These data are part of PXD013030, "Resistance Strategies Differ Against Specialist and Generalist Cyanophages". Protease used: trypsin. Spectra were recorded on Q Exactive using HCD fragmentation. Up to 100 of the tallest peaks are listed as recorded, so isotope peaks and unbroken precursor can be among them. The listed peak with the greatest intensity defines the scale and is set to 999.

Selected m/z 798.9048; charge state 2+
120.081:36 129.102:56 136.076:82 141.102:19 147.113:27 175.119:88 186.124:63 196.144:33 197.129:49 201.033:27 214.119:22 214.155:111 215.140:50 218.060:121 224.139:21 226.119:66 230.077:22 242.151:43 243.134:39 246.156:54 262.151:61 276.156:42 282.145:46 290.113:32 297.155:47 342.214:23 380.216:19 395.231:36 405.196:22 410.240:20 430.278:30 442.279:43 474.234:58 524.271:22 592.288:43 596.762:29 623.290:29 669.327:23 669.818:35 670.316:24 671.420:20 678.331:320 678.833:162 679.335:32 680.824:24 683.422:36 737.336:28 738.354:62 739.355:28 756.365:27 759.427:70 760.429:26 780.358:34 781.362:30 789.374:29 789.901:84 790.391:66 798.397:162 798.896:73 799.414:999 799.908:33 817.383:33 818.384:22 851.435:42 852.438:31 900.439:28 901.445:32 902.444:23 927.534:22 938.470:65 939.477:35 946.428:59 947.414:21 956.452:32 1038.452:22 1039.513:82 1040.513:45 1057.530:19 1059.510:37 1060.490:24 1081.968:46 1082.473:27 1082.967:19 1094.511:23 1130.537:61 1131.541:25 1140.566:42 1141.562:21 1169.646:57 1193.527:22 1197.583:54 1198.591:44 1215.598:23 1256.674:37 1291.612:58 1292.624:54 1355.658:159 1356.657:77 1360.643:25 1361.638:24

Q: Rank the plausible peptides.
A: QIPQALENTQPDSR 0.99

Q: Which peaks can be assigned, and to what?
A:
678.331  y_12++
678.833  y_12++ M+1
1355.658  y_12
214.155  a_2
175.119  y_1
789.901  p-H2O++
1356.657  y_12 M+1
790.391  p-NH3++
1130.537  y_10
262.151  y_2
946.428  y_8
474.234  y_4
297.155  internal PQA
242.151  b_2
1059.510  y_9
669.818  y_12-NH3++
817.383  y_7
679.335  y_12++ M+2
1131.541  y_10 M+1
670.316  y_12-NH3++ M+1
669.327  y_12-H2O++
818.384  y_7 M+1
224.139  b_2-H2O
410.240  internal IPQA

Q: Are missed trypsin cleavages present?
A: Zero missed sites.

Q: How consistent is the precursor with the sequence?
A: Error +2.9 ppm vs. calculated m/z 798.9025.

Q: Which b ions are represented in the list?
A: b2.

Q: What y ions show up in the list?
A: y1, y2, y4, y7, y8, y9, y10 and y12.